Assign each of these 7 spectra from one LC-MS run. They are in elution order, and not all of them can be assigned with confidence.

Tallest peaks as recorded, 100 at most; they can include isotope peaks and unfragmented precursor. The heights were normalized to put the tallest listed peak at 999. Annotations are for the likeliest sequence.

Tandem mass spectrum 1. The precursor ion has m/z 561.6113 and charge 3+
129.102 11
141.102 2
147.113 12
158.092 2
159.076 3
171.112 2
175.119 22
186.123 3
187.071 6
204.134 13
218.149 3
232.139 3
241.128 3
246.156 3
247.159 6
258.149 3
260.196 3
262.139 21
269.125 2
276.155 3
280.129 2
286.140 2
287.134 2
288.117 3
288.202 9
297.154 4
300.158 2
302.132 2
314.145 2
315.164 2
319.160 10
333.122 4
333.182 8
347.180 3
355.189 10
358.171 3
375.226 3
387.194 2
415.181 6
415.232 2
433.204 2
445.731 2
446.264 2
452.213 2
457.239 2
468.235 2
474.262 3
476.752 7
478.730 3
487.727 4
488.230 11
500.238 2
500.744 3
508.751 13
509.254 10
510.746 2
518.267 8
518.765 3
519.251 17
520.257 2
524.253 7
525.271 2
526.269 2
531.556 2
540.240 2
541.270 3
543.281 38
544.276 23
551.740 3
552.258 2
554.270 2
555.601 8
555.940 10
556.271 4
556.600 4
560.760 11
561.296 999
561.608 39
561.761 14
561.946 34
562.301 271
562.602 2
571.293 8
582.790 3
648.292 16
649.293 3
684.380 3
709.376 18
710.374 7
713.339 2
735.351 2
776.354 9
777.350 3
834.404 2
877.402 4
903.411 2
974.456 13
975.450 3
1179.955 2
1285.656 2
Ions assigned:
- 175.119: y1 +R
- 232.139: y2 +G
- 333.182: y3 +T
- 519.251: y5 +GE
- 648.292: y6 +E
- 776.354: y7 +Q
- 877.402: y8 +T
- 974.456: y9 +P
- 487.727: y9++
- 713.339: y12++ +HEK(+57.02)
- 524.253: b4
- 709.376: b5 +K(+57.02)
- 355.189: b5++
- 518.267: b8++ +PTQ
- 582.790: b9++ +E
- 158.092: y1-NH3
- 478.730: y9-H2O++
- 571.293: y10-H2O++
- 241.128: b2-NH3
- 445.731: b7-NH3++
- 555.601: p-H2O+++
- 555.940: p-NH3+++
- 561.608: p+++
- 288.117: internal GET
- 518.765: b8++ iso1
- 520.257: y5 iso1
- 556.271: p-NH3+++ iso1
- 556.600: p-NH3+++ iso2
- 561.946: p+++ iso1
- 649.293: y6 iso1
- 710.374: b5 iso1
Leading candidate: TRHEK(+57.02)PTQEGETGR, probability 70%; or none of these, probability 30%

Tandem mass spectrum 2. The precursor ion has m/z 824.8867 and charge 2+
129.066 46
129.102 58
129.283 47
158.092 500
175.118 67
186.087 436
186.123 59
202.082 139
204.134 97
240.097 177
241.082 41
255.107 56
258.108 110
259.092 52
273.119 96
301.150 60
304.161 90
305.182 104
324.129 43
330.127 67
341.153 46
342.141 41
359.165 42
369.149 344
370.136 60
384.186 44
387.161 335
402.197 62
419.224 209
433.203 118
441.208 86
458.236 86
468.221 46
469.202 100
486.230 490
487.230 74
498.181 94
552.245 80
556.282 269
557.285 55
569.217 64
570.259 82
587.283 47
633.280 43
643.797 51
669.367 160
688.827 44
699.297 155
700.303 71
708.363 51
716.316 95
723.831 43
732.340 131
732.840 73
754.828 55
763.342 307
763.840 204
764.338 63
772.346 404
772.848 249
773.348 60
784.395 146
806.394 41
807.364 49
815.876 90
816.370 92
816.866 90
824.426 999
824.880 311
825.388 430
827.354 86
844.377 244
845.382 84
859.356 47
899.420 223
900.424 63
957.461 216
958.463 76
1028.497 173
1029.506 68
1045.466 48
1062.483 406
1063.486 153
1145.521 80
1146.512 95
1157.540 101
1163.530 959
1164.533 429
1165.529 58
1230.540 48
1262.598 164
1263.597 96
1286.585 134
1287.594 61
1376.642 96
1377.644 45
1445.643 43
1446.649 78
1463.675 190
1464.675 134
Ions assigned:
- 204.134: y2 +GK
- 305.182: y3 +T
- 419.224: y4 +N
- 556.282: y5 +H
- 669.367: y6 +I
- 784.395: y7 +D
- 899.420: y8 +D
- 1062.483: y9 +Y
- 1163.530: y10 +T
- 1262.598: y11 +V
- 1376.642: y12 +N
- 688.827: y12++
- 1463.675: y13 +S
- 732.340: y13++
- 186.087: b2 +(+57.02)-GA
- 273.119: b3 +S
- 387.161: b4 +N
- 486.230: b5 +V
- 587.283: b6 +T
- 1230.540: b11
- 129.102: y1-H2O
- 186.123: y2-H2O
- 402.197: y4-NH3
- 384.186: y7-NH3++
- 441.208: y8-H2O++
- 1045.466: y9-NH3
- 1145.521: y10-H2O
- 1146.512: y10-NH3
- 1446.649: y13-NH3
- 723.831: y13-NH3++
- 255.107: b3-H2O
- 369.149: b4-H2O
- 370.136: b4-NH3
- 468.221: b5-H2O
- 469.202: b5-NH3
- 158.092: a2
- 359.165: a4
- 458.236: a5
- 815.876: p-H2O++
- 824.880: p++
- 202.082: internal SN
- 301.150: internal SNV
- 487.230: b5 iso1
- 557.285: y5 iso1
- 732.840: y13++ iso1
- 825.388: p++ iso1
- 900.424: y8 iso1
- 1063.486: y9 iso1
- 1164.533: y10 iso1
- 1165.529: y10 iso2
- 1263.597: y11 iso1
- 1377.644: y12 iso1
- 1464.675: y13 iso1
Leading candidate: (+57.02)-GASNVTYDDIHNTGK, probability 30%; or none of these, probability 70%

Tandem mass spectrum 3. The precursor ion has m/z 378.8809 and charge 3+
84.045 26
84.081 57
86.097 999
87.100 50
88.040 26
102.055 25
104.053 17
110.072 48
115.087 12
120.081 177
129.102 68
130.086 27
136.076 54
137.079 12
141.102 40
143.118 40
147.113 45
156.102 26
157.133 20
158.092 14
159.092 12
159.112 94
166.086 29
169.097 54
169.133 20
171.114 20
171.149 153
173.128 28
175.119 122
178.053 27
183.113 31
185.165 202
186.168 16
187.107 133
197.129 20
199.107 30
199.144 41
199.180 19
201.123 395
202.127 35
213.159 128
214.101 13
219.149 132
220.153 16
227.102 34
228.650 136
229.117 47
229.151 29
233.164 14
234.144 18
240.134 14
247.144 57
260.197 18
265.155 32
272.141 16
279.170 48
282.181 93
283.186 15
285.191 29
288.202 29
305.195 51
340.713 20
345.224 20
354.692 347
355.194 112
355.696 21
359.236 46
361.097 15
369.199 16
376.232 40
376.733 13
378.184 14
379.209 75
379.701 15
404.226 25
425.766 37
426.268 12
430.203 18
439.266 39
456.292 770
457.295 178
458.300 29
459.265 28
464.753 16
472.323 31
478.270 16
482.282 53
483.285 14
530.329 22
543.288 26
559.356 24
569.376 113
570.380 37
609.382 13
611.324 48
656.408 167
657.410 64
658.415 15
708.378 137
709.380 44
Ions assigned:
- 175.119: y1 +R
- 369.199: y2 +H(+57.02)
- 482.282: y3 +I
- 611.324: y4 +E
- 708.378: y5 +P
- 354.692: y5++
- 404.226: y6++ +V
- 229.117: b2 +DI
- 158.092: y1-NH3
- 88.040: a1
- 201.123: a2
- 84.045: immonium E-H2O
- 86.097: immonium L/I
- 102.055: immonium E
- 110.072: immonium H
- 87.100: immonium L/I iso1
- 202.127: a2 iso1
- 355.194: y5++ iso1
- 355.696: y5++ iso2
- 483.285: y3 iso1
- 709.380: y5 iso1
Leading candidate: DIVVPEIH(+57.02)R, probability 75%; or none of these, probability 25%

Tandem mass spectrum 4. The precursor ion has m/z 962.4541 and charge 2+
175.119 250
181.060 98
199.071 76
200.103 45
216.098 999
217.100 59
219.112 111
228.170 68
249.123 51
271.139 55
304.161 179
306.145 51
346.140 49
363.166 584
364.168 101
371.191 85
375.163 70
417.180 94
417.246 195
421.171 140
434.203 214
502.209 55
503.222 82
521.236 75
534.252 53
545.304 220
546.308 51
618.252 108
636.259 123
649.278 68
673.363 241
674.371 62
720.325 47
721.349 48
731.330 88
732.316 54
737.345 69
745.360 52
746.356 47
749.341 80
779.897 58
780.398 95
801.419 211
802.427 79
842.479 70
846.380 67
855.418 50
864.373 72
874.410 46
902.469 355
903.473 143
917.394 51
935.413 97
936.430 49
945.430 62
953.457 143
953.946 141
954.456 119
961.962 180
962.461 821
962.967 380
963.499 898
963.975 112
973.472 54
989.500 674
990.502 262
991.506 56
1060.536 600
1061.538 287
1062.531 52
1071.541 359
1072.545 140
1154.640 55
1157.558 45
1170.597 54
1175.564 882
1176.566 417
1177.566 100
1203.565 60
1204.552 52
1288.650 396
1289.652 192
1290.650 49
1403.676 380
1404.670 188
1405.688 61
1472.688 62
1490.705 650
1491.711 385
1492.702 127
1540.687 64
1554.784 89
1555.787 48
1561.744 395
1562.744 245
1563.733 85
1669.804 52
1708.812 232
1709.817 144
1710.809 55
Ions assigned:
- 175.119: y1 +R
- 304.161: y2 +E
- 417.246: y3 +L
- 545.304: y4 +Q
- 673.363: y5 +Q
- 801.419: y6 +Q
- 902.469: y7 +T
- 989.500: y8 +S
- 1060.536: y9 +A
- 1175.564: y10 +D
- 1288.650: y11 +L
- 1403.676: y12 +D
- 1490.705: y13 +S
- 1561.744: y14 +A
- 1708.812: y15 +F
- 216.098: b2 +SQ
- 363.166: b3 +F
- 434.203: b4 +A
- 521.236: b5 +S
- 636.259: b6 +D
- 749.341: b7 +L
- 864.373: b8 +D
- 935.413: b9 +A
- 1157.558: y10-H2O
- 1472.688: y13-H2O
- 737.345: y13-NH3++
- 199.071: b2-NH3
- 346.140: b3-NH3
- 417.180: b4-NH3
- 503.222: b5-H2O
- 618.252: b6-H2O
- 731.330: b7-H2O
- 732.316: b7-NH3
- 917.394: b9-H2O
- 721.349: a7
- 953.457: p-H2O++
- 953.946: p-NH3++
- 962.461: p++
- 219.112: internal FA
- 306.145: internal FAS
- 371.191: internal QLE
- 421.171: internal FASD
- 217.100: b2 iso1
- 364.168: b3 iso1
- 546.308: y4 iso1
- 674.371: y5 iso1
- 802.427: y6 iso1
- 903.473: y7 iso1
- 962.967: p++ iso1
- 990.502: y8 iso1
- 991.506: y8 iso2
- 1061.538: y9 iso1
- 1176.566: y10 iso1
- 1177.566: y10 iso2
- 1289.652: y11 iso1
- 1290.650: y11 iso2
- 1404.670: y12 iso1
- 1491.711: y13 iso1
- 1492.702: y13 iso2
- 1562.744: y14 iso1
- 1709.817: y15 iso1
- 1710.809: y15 iso2
Leading candidate: SQFASDLDASTQQQLER, probability 99%

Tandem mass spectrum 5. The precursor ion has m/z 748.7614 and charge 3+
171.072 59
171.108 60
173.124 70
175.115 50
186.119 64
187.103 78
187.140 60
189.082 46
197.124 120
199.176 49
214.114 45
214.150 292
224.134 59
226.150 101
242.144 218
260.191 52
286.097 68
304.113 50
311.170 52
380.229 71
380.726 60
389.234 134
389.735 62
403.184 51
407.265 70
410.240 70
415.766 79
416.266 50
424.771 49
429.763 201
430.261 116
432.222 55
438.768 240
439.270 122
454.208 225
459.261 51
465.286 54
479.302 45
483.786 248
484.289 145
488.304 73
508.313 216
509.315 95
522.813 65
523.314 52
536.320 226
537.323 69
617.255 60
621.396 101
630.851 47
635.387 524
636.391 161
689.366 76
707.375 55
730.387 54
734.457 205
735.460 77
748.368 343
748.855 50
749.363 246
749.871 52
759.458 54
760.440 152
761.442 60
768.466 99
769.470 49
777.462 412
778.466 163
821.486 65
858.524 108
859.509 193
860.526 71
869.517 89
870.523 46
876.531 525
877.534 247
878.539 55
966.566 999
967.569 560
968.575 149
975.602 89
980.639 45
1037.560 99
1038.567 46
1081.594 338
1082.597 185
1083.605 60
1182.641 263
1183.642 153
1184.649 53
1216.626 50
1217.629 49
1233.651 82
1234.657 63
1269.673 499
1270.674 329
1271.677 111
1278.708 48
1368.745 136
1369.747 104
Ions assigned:
- 407.265: y3 +FLK
- 508.313: y4 +T
- 621.396: y5 +I
- 768.466: y6 +F
- 869.517: y7 +T
- 966.566: y8 +P
- 483.786: y8++
- 1081.594: y9 +D
- 1182.641: y10 +T
- 1269.673: y11 +S
- 1368.745: y12 +V
- 635.387: b6
- 777.462: b8 +AA
- 389.234: b8++
- 876.531: b9 +V
- 438.768: b9++
- 975.602: b10 +V
- 488.304: b10++
- 1278.708: b13 +STD
- 759.458: b8-H2O
- 760.440: b8-NH3
- 380.229: b8-H2O++
- 380.726: b8-NH3++
- 858.524: b9-H2O
- 859.509: b9-NH3
- 429.763: b9-H2O++
- 479.302: b10-H2O++
- 522.813: b11-H2O++
- 630.851: b13-H2O++
- 730.387: b15-NH3++
- 304.113: internal STD
- 311.170: internal PAAA
- 403.184: internal VSTD
- 410.240: internal PAAAV
- 459.261: internal PTFI
- 465.286: internal PKPAA
- 536.320: internal PKPAAA
- 707.375: internal PTFITF
- 389.735: b8++ iso1
- 430.261: b9-H2O++ iso1
- 439.270: b9++ iso1
- 484.289: y8++ iso1
- 509.315: y4 iso1
- 523.314: b11-H2O++ iso1
- 537.323: internal PKPAAA iso1
- 636.391: b6 iso1
- 761.442: b8-NH3 iso1
- 769.470: y6 iso1
- 778.466: b8 iso1
- 870.523: y7 iso1
- 877.534: b9 iso1
- 878.539: b9 iso2
- 967.569: y8 iso1
- 968.575: y8 iso2
- 1082.597: y9 iso1
- 1083.605: y9 iso2
- 1183.642: y10 iso1
- 1184.649: y10 iso2
- 1270.674: y11 iso1
- 1271.677: y11 iso2
- 1369.747: y12 iso1
Leading candidate: QLPKPAAAVVSTDPTFITFLK, probability 99%

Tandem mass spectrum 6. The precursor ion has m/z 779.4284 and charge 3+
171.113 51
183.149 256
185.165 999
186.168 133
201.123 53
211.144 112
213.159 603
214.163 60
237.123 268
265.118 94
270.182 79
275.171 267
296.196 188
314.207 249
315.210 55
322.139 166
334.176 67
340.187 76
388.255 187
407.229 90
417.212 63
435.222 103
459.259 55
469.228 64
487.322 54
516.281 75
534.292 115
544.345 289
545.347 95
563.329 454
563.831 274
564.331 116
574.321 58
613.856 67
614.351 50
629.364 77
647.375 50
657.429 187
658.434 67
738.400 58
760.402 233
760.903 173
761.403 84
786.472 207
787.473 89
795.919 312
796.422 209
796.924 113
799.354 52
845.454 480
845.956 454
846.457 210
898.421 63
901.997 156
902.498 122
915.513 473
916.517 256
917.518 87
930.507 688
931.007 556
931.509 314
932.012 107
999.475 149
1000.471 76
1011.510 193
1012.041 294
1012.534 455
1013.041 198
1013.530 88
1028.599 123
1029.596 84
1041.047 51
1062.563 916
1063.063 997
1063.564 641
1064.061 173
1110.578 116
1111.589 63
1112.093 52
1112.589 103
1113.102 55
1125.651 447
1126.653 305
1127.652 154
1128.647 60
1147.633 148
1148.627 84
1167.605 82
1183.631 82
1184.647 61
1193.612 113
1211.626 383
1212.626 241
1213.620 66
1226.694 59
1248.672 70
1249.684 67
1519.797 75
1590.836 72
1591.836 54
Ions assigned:
- 275.171: y3 +GAK
- 388.255: y4 +I
- 487.322: y5 +V
- 544.345: y6 +G
- 657.429: y7 +I
- 786.472: y8 +E
- 915.513: y9 +E
- 1028.599: y10 +I
- 1125.651: y11 +P
- 563.329: y11++
- 1226.694: y12 +T
- 613.856: y12++
- 1519.797: y15 +GD(+21.98)V
- 760.402: y15++
- 1590.836: y16 +A
- 795.919: y16++
- 845.454: y17++ +V
- 901.997: y18++ +I
- 930.507: y19++ +G
- 1012.041: y20++ +Y
- 1062.563: y21++ +T
- 213.159: b2 +LV
- 314.207: b3 +T
- 534.292: b5 +YG
- 647.375: b6 +I
- 1011.510: b10
- 1110.578: b11 +V
- 1211.626: b12 +T
- 201.123: y2-NH3
- 296.196: b3-H2O
- 459.259: b4-H2O
- 516.281: b5-H2O
- 629.364: b6-H2O
- 1193.612: b12-H2O
- 185.165: a2
- 1183.631: a12
- 171.113: internal GI
- 183.149: internal PI-CO
- 211.144: internal PI
- 237.123: internal TY-CO
- 265.118: internal TY
- 270.182: internal GIV
- 322.139: internal TYG
- 334.176: internal YGI
- 340.187: internal PIE
- 435.222: internal TYGI
- 469.228: internal PIEE
- 186.168: a2 iso1
- 214.163: b2 iso1
- 315.210: b3 iso1
- 545.347: y6 iso1
- 563.831: y11++ iso1
- 564.331: y11++ iso2
- 658.434: y7 iso1
- 760.903: y15++ iso1
- 761.403: y15++ iso2
- 787.473: y8 iso1
- 796.422: y16++ iso1
- 796.924: y16++ iso2
- 845.956: y17++ iso1
- 846.457: y17++ iso2
- 902.498: y18++ iso1
- 916.517: y9 iso1
- 917.518: y9 iso2
- 931.007: y19++ iso1
- 931.509: y19++ iso2
- 932.012: y19++ iso3
- 1012.534: y20++ iso1
- 1013.041: y20++ iso2
- 1029.596: y10 iso1
- 1063.063: y21++ iso1
- 1063.564: y21++ iso2
- 1064.061: y21++ iso3
- 1111.589: b11 iso1
- 1126.653: y11 iso1
- 1127.652: y11 iso2
- 1128.647: y11 iso3
- 1212.626: b12 iso1
- 1213.620: b12 iso2
- 1591.836: y16 iso1
Leading candidate: LVTYGIVAGDVTPIEEIGVIGAK and a sodium ion in place of a proton (+21.982 Da), position not fixed by the fragments, probability 90%

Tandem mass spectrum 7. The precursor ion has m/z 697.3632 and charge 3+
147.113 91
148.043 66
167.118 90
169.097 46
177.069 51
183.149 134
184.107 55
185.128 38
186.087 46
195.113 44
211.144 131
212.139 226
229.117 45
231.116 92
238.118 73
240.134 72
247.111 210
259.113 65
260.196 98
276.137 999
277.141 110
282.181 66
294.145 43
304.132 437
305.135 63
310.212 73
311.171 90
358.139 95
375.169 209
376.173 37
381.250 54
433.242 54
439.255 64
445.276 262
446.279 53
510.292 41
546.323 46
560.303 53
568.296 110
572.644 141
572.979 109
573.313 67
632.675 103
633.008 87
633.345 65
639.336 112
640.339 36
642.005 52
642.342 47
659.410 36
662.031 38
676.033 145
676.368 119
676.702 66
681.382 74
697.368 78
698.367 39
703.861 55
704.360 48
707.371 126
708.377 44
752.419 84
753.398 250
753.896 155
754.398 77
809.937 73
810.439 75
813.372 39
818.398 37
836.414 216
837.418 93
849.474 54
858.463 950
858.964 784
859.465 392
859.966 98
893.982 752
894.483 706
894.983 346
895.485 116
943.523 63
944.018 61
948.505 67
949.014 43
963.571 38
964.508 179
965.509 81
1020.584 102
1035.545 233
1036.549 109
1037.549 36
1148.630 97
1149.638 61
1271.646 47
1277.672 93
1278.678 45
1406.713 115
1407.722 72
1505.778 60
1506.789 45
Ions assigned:
- 147.113: y1 +K
- 260.196: y2 +I
- 445.276: y4 +GQ
- 560.303: y5 +D
- 707.371: y6 +F
- 836.414: y7 +E
- 964.508: y8 +K
- 1035.545: y9 +A
- 1148.630: y10 +I
- 1277.672: y11 +E
- 639.336: y11++
- 1406.713: y12 +E
- 703.861: y12++
- 1505.778: y13 +V
- 753.398: y13++
- 809.937: y14++ +I
- 858.463: y15++ +P
- 572.644: y15+++
- 893.982: y16++ +A
- 943.523: y17++ +V
- 304.132: b2 +(+57.02)-M(+15.99)V
- 375.169: b3 +A
- 818.398: y7-H2O
- 240.134: b2-CH4SO
- 311.171: b3-CH4SO
- 177.069: a1
- 276.137: a2
- 676.033: p-CH4SO+++
- 697.368: p+++
- 169.097: internal AP
- 183.149: internal PI-CO
- 185.128: internal IA
- 186.087: internal GQ
- 211.144: internal PI
- 229.117: internal VE
- 282.181: internal API
- 310.212: internal PIV
- 381.250: internal VAPI
- 439.255: internal PIVE
- 568.296: internal PIVEE
- 681.382: internal PIVEEI
- 277.141: a2 iso1
- 305.135: b2 iso1
- 376.173: b3 iso1
- 446.279: y4 iso1
- 572.979: y15+++ iso1
- 573.313: y15+++ iso2
- 676.368: p-CH4SO+++ iso1
- 676.702: p-CH4SO+++ iso2
- 704.360: y12++ iso1
- 708.377: y6 iso1
- 753.896: y13++ iso1
- 754.398: y13++ iso2
- 810.439: y14++ iso1
- 837.418: y7 iso1
- 858.964: y15++ iso1
- 859.465: y15++ iso2
- 859.966: y15++ iso3
- 894.483: y16++ iso1
- 894.983: y16++ iso2
- 895.485: y16++ iso3
- 944.018: y17++ iso1
- 965.509: y8 iso1
- 1036.549: y9 iso1
- 1037.549: y9 iso2
- 1149.638: y10 iso1
- 1278.678: y11 iso1
- 1407.722: y12 iso1
- 1506.789: y13 iso1
Leading candidate: (+57.02)-M(+15.99)VAPIVEEIAKEFDGQIK, probability 85%; or none of these, probability 15%

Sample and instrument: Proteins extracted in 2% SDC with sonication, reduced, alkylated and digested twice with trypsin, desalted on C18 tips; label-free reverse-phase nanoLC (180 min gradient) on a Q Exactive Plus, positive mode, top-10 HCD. Proteins were subjected to digestion with trypsin. Fragmentation was done with HCD.